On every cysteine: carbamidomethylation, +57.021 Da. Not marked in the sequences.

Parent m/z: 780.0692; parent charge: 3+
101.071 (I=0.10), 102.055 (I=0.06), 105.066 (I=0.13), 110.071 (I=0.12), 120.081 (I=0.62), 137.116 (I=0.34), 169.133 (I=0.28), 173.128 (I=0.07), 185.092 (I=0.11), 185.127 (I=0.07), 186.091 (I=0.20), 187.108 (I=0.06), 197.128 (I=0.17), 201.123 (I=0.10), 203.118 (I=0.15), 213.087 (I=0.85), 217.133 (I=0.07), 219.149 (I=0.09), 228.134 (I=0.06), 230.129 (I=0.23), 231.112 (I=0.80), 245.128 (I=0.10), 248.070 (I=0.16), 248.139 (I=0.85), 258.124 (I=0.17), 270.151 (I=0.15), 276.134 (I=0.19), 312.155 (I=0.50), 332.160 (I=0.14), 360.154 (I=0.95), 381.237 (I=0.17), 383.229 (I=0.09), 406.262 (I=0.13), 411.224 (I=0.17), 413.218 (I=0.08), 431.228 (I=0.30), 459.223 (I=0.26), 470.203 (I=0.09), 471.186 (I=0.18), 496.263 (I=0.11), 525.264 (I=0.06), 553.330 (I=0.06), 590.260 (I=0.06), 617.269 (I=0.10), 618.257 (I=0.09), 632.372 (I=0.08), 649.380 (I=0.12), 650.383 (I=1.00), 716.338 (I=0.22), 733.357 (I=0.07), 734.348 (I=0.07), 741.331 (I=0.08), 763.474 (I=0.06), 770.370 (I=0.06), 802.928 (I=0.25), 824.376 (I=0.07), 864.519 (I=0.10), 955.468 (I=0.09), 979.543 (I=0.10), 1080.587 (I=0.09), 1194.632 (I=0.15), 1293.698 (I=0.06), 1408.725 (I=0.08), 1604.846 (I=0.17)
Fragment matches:
270.15	y2 +DK[Label:13C(6)15N(2)]
406.26	y3 +K[Label:13C(6)15N(2)]
553.33	y4 +F
650.38	y5 +P
763.47	y6 +I
864.52	y7 +T
979.54	y8 +D
1080.59	y9 +T
1194.63	y10 +N
1293.70	y11 +V
1408.73	y12 +D
1604.85	y14 +PV
802.93	y14^2+
276.13	b2 +QF
734.35	b6
137.12	y1-18
632.37	y5-18
258.12	b2-18
470.20	b4-18
471.19	b4-17
617.27	b5-18
618.26	b5-17
716.34	b6-18
101.07	a1
248.14	a2
169.13	int VP-28
185.09	int PD-28
197.13	int VP
213.09	int PD
217.13	int FP-28
245.13	int FP
312.16	int PVD
360.15	int FPD
381.24	int PFK[Label:13C(6)15N(2)]
411.22	int VPVD
459.22	int PDFV
496.26	int PFK[Label:13C(6)15N(2)]D
525.26	int PVDVN
120.08	imm(F)
Top hit: QFPDFVPVDVNTDTIPFK[Label:13C(6)15N(2)]DK[Label:13C(6)15N(2)] [very strong, 99%]
Mods: a heavy SILAC label on K18 and a heavy SILAC label on K20
Calculated monoisotopic mass: 2337.1864 Da
Error: -0.3 ppm
Matched intensity: 73%
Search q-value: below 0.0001
Protein: ATP-dependent RNA helicase DDX55 (DDX55, Q8NHQ9)
Organism: Homo sapiens
Observed mass: 2337.186 Da

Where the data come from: The sample was prepared from Homo sapiens. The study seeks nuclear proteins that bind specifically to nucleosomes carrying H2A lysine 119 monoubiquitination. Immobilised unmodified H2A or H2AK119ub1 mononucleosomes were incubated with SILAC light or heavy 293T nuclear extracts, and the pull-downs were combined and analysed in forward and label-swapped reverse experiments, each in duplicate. Conditions of this sample: strain: HEK293T; material: nuclear extract pull-down; extract: mononucleosome pull-down, in-gel digest; bait: H2AK119ub1 mononucleosome and unmodified H2A mononucleosome mixed. Proteolysis: trypsin. The fragmentation method was HCD, and the measurements were made on Q Exactive.